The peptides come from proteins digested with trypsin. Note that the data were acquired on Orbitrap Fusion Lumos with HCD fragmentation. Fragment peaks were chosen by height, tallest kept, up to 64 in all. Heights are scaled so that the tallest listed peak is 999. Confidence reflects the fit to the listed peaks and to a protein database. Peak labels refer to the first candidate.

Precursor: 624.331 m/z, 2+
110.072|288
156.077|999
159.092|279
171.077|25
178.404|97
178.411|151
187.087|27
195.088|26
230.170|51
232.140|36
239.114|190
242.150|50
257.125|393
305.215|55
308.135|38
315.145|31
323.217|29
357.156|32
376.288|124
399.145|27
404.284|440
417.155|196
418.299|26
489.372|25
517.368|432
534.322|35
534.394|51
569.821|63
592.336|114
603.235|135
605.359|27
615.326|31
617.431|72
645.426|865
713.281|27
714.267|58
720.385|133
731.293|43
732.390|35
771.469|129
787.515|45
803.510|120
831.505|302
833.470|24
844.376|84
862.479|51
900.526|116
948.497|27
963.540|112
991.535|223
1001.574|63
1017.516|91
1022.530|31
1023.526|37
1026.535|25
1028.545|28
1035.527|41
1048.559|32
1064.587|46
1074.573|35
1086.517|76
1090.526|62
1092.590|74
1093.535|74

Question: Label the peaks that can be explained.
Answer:
110.072  H immonium
156.077  y_1
159.092  W immonium
239.114  y_2-H2O
242.150  internal IQ
257.125  y_2
305.215  tag ion
315.145  internal QW
376.288  a_1
399.145  y_3-H2O
404.284  b_1
417.155  y_3
489.372  a_2
517.368  b_2
603.235  y_4
615.326  precursor-H2O^2+
617.431  a_3
645.426  b_3
713.281  y_5-H2O
714.267  y_5-NH3
731.293  y_5
803.510  a_4
831.505  b_4
844.376  y_6
963.540  a_5
991.535  b_5
1064.587  a_6
1074.573  b_6-H2O
1092.590  b_6

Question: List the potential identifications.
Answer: [TMTpro]-VIQWC[Carbamidomethyl]TH
Confidence: 0.99
Could also be: n/a

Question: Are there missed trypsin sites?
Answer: Zero.

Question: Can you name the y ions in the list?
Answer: y1, y2, y3, y4, y5 and y6.

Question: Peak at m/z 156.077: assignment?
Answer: The peak at m/z 156.077 is y_1: the last residue (H), charge 1+.